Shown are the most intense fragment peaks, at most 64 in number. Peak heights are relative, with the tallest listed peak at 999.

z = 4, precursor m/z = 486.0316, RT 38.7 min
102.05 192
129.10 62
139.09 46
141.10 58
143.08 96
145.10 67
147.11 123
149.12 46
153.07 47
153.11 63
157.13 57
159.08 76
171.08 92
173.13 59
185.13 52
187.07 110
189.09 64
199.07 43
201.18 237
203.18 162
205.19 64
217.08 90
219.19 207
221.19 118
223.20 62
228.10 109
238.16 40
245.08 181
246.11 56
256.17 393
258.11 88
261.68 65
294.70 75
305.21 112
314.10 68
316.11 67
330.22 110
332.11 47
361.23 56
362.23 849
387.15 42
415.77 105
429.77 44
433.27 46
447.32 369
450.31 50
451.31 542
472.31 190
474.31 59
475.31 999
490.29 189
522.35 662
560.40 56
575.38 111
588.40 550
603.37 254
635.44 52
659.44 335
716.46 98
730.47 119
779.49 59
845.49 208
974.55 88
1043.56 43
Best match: (+304.21)-GILAADESTGSIAK(+304.21), probability 0.99
Formula: C70[13C]14H145N21[15N]2O28
Calculated mass: 1940.1040 Da
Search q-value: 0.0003
Source protein: Fructose-bisphosphate aldolase (ALDOA, A0A8C2S6R2)
Stretches of unproven order: S8-T9, G10-S11
Fragment annotation: 475.31 = b2 | 362.23 = b1 | 522.35 = y2 | 588.40 = b3 | 451.31 = y1 | 256.17 = int(LAA) | 447.32 = a2 | 659.44 = b4 | 845.49 = b6 | 102.05 = E immonium | 245.08 = int(DE) | 730.47 = b5 | 187.07 = int(AD) | 143.08 = int(AA) | 171.08 = int(ST-H2O) | 217.08 = int(ES) | 258.11 = int(AAD) | 974.55 = b7 | 159.08 = int(TG) | 316.11 = int(ADE) | 261.68 = y2^2 | 189.09 = int(ST) | 779.49 = y5 | 157.13 = int(LA-CO) | 560.40 = a3 | 185.13 = int(LA) | 635.44 = y3 | 199.07 = int(ES-H2O) | 1043.56 = b8-H2O | 387.15 = int(AADE)

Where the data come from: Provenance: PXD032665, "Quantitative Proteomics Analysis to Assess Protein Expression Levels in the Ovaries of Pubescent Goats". Species sampled: Capra hircus. Recorded for this sample: strain: Anhui white goat; material: ovary; itraq mix: prepubertal and pubertal ovaries. The protease used was trypsin. Spectra were acquired on Q Exactive HF.